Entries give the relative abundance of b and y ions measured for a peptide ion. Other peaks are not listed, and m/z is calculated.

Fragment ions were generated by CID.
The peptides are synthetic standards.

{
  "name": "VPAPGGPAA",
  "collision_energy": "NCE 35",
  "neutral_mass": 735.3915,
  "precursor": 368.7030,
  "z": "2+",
  "mz": [647.351,637.330,540.278,479.261,469.241,315.166,268.166,258.145,197.128],
  "rel": [1.00,0.56,0.74,0.26,0.09,0.26,0.06,0.18,0.21],
  "label": ["b8","y8","y7","b6","y6","y4","b3","y3","b2"]
}

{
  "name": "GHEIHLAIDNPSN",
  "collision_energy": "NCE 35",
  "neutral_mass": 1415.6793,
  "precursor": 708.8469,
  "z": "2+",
  "mz": [1284.633,1222.606,1100.548,1093.564,986.505,980.480,871.478,843.421,758.394,730.337,687.357,680.336,659.299,642.820,611.807,599.304,574.273,550.778,547.285,546.215,493.756,437.214,436.243,431.188,379.701,324.130,317.146,220.093],
  "rel": [0.01,0.09,1.00,0.05,0.57,0.08,0.71,0.10,0.45,0.15,0.29,0.06,0.24,0.82,0.03,0.18,0.11,0.27,0.03,0.16,0.03,0.04,0.01,0.21,0.02,0.06,0.56,0.03],
  "label": ["b12","y11","b10","y10","b9","y9","b8","y8","b7","y7","b6","y12(2+)","y6","b12(2+)","y11(2+)","b11(2+)","b5","b10(2+)","y10(2+)","y5","b9(2+)","b4","b8(2+)","y4","b7(2+)","b3","y3","y2"]
}

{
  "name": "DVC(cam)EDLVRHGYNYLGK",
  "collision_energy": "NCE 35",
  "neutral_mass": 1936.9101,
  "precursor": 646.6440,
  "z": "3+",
  "mz": [987.456,951.468,896.410,867.899,862.415,814.409,811.357,782.399,757.388,732.287,729.825,717.878,660.365,619.203,603.823,594.325,591.272,562.761,554.288,476.238,375.133,215.103],
  "rel": [0.02,0.03,0.08,0.08,1.00,0.05,0.05,0.31,0.02,0.01,0.02,0.19,0.09,0.02,0.07,0.02,0.03,0.01,0.05,0.01,0.02,0.02],
  "label": ["b8","y8","b15(2+)","b14(2+)","y14(2+)","y7","b13(2+)","y13(2+)","y6","b6","b12(2+)","y12(2+)","y11(2+)","b5","y10(2+)","y5","b10(2+)","b9(2+)","y9(2+)","y8(2+)","b3","b2"]
}

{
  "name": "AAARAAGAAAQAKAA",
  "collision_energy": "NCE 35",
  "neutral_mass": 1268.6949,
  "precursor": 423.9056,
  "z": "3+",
  "mz": [711.390,640.353,630.357,599.836,590.831,569.315,564.318,559.320,555.312,528.799,512.294,491.265,488.283,455.746,441.257,415.230,391.717,379.711,370.220,360.224,356.198,320.680,315.682,285.161,280.164,214.119,143.081],
  "rel": [0.02,0.03,0.02,0.09,0.09,0.03,1.00,0.05,0.11,0.20,0.12,0.02,0.04,0.03,0.01,0.05,0.05,0.03,0.02,0.04,0.07,0.05,0.03,0.03,0.03,0.03,0.07],
  "label": ["b9","b8","y7","y14(2+)","b14(2+)","b7","y13(2+)","y6","b13(2+)","y12(2+)","b6","b12(2+)","y5","b11(2+)","b5","y10(2+)","b10(2+)","y9(2+)","b4","y4","b9(2+)","b8(2+)","y7(2+)","b7(2+)","y6(2+)","b3","b2"]
}

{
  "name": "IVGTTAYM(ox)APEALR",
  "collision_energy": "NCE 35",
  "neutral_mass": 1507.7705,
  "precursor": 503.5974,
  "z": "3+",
  "mz": [924.450,853.412,803.408,706.377,698.350,656.373,648.816,620.306,585.336,569.782,543.314,519.258,488.283,483.739,472.277,402.208,359.240,328.690,293.171,288.203,213.160,175.119],
  "rel": [0.04,0.02,0.04,0.02,0.01,0.38,0.08,0.01,1.00,0.01,0.02,0.05,0.11,0.13,0.04,0.16,0.05,0.19,0.84,0.03,0.05,0.03],
  "label": ["b9","b8","y7","b7","y13(2+)","y6","y12(2+)","y11(2+)","y5","y10(2+)","b6","y9(2+)","y4","y8(2+)","b5","y7(2+)","y3","y6(2+)","y5(2+)","y2","b2","y1"]
}

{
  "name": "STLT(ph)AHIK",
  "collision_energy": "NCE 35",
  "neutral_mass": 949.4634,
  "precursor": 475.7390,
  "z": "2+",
  "mz": [863.439,804.365,762.391,691.281,649.307,554.222,468.293,432.223,402.686,397.256,381.699,346.144,325.157,302.171,260.197,189.087,147.113],
  "rel": [0.01,0.41,1.00,0.21,0.66,0.03,0.49,0.35,0.05,0.45,0.93,0.02,0.04,0.02,0.25,0.39,0.17],
  "label": ["y7","b7","y6","b6","y5","b5","y4","y7(2+)","b7(2+)","y3","y6(2+)","b6(2+)","y5(2+)","b3","y2","b2","y1"]
}